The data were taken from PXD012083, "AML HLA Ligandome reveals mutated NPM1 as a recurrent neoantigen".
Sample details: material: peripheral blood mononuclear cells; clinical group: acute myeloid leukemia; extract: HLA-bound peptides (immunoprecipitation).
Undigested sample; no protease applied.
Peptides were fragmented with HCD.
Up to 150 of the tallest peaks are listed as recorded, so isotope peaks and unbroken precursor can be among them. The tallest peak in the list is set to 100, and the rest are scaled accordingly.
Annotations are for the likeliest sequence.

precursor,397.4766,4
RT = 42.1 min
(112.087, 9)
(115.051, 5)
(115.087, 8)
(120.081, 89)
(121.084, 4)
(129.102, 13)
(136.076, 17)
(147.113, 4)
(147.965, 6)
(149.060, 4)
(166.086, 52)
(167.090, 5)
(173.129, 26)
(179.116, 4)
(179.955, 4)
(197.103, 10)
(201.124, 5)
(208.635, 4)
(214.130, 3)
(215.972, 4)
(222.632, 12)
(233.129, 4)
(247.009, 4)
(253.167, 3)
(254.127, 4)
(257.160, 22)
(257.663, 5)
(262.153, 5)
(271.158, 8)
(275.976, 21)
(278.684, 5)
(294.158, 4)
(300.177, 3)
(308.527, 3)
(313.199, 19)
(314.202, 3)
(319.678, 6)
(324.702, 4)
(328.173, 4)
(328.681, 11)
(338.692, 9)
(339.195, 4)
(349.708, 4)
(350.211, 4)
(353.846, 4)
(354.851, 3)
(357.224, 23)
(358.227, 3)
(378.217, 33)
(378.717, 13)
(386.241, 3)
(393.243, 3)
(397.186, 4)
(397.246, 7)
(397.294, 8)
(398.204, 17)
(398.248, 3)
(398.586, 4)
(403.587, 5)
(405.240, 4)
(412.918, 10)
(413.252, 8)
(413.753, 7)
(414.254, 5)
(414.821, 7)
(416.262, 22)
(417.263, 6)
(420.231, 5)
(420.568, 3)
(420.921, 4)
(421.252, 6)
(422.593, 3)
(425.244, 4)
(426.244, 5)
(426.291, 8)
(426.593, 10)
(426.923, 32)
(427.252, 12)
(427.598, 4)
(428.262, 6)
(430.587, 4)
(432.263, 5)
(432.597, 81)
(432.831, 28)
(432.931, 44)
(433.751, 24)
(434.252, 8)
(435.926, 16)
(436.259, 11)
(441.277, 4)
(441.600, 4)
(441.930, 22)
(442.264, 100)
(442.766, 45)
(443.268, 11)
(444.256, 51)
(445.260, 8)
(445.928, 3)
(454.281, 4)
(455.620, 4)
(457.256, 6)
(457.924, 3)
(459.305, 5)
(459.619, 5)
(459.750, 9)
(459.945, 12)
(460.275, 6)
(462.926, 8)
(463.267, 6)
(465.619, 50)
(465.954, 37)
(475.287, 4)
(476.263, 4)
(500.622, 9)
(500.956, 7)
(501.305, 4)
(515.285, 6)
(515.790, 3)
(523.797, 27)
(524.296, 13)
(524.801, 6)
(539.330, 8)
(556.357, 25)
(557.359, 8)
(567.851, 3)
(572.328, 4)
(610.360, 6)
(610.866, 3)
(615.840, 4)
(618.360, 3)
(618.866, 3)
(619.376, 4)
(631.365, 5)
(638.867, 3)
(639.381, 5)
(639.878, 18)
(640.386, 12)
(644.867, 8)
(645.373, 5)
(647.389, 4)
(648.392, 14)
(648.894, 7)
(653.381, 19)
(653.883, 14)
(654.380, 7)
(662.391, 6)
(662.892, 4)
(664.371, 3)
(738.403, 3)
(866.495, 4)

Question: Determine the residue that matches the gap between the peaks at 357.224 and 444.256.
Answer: A gap of 87.032 fits serine (S), residue mass 87.032.

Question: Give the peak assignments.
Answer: [(147.113, "y1"), (459.305, "y4"), (556.357, "y5"), (278.684, "y5 2+"), (257.160, "y7 3+"), (442.264, "y9 2+"), (523.797, "y10 2+"), (572.328, "y11 2+"), (615.840, "y12 2+"), (462.926, "y13 3+"), (500.622, "y14 3+"), (201.124, "b2"), (357.224, "b3"), (179.116, "b3 2+"), (444.256, "b4"), (222.632, "b4 2+"), (271.158, "b5 2+"), (129.102, "y1-H2O"), (539.330, "y5-NH3"), (405.240, "y8-NH3 2+"), (866.495, "y9-NH3"), (433.751, "y9-NH3 2+"), (515.285, "y10-NH3 2+"), (426.244, "b4-H2O"), (262.153, "b5-H2O 2+"), (173.129, "a2"), (416.262, "a4"), (313.199, "int(GRV)"), (328.173, "int(GGGR)"), (454.281, "int(LRSP)"), (112.087, "Imm-R-NH3"), (136.076, "Imm-Y"), (314.202, "int(GRV) isotope"), (358.227, "b3 isotope"), (417.263, "a4 isotope"), (434.252, "y9-NH3 2+ isotope"), (442.766, "y9 2+ isotope"), (443.268, "y9 2+ 2nd isotope"), (445.260, "b4 isotope"), (500.956, "y14 3+ isotope"), (515.790, "y10-NH3 2+ isotope"), (524.296, "y10 2+ isotope"), (524.801, "y10 2+ 2nd isotope"), (557.359, "y5 isotope")]

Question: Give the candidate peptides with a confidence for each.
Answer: SLRSPYGGGRPGRVK [firm]

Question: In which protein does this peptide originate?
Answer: Small ribosomal subunit protein uS4 (RPS9, P46781), residues 160 to 174.

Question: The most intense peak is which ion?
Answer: m/z 442.264, ion y9 2+, the last 9 residues (GGGRPGRVK), charge 2+.

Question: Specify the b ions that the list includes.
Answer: b2, b3, b4 and b5.